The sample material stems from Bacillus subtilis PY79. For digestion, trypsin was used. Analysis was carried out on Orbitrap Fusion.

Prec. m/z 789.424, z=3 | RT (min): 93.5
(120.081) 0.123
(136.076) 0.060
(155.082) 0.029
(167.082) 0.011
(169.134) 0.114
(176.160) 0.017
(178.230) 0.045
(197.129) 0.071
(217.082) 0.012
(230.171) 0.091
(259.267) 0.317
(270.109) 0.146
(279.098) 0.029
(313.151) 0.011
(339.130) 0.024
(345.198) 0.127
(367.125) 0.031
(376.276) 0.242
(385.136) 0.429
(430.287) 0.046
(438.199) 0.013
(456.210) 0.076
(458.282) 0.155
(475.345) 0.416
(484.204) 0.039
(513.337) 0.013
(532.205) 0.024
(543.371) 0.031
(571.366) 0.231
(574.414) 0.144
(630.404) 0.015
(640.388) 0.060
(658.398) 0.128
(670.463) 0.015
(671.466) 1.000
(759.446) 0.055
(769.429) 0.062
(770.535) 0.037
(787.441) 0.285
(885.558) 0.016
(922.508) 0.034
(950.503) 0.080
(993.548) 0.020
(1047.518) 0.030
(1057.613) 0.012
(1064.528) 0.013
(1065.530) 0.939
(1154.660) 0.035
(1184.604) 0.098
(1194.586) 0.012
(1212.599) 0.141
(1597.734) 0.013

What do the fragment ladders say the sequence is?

The precursor has m/z 789.424 and charge 3+, which gives a neutral mass of 2365.250 Da.

We read the y series from the C-terminus, starting from water plus a proton (19.018):
y1 376.276: +357.258 = K(+229.16)
y2 475.345: +99.069 = V
y3 574.414: +99.069 = V
y4 671.466: +97.052 = P
y5 770.535: +99.069 = V
y6 885.558: +115.023 = D
y8 1057.613: +172.055 = possibly D + G
y9 1154.660: +97.047 = P
Last y ion to MH+: 1211.60 = residues not identified by this step

b-ion series, N-terminus onward, starting at 1.007 (a proton):
b1 345.198: +344.191 = D with the terminal +229.16
b2 458.282: +113.084 = L/I
b3 571.366: +113.084 = L/I
b4 658.398: +87.032 = S
b5 787.441: +129.043 = E
b6 950.503: +163.062 = Y
b7 1065.530: +115.027 = D
b8 1212.599: +147.069 = F

That gives [+229.1629]-DLLSEYDFP<gap 172.055>DVPVVK[+229.1629]; these steps do not settle the rest. Read L as L or I.

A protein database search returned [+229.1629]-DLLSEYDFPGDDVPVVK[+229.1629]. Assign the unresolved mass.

The gap of 172.055 is GD, calculated 172.048.
The peptide's calculated mass is 2365.246 Da.

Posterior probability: 0.99
Labelled peaks:
| m/z | ion |
|---|---|
| 376.276 | y1 +K[+229.1629] |
| 475.345 | y2 +V |
| 574.414 | y3 +V |
| 671.466 | y4 +P |
| 770.535 | y5 +V |
| 885.558 | y6 +D |
| 1057.613 | y8 +GD |
| 1154.660 | y9 +P |
| 345.198 | b1 +[+229.1629]-D |
| 458.282 | b2 +L |
| 571.366 | b3 +L |
| 658.398 | b4 +S |
| 787.441 | b5 +E |
| 950.503 | b6 +Y |
| 1065.530 | b7 +D |
| 1212.599 | b8 +F |
| 640.388 | b4-18 |
| 769.429 | b5-18 |
| 1047.518 | b7-18 |
| 1194.586 | b8-18 |
| 430.287 | a2 |
| 543.371 | a3 |
| 630.404 | a4 |
| 759.446 | a5 |
| 922.508 | a6 |
| 1184.604 | a8 |
| 155.082 | PG internal |
| 169.134 | VP-28 internal |
| 197.129 | VP internal |
| 217.082 | SE internal |
| 270.109 | PGD internal |
| 279.098 | YD internal |
| 385.136 | PGDD internal |
| 484.204 | PGDDV internal |
| 120.081 | imm F |
| 136.076 | imm Y |
| 230.171 | tag ion |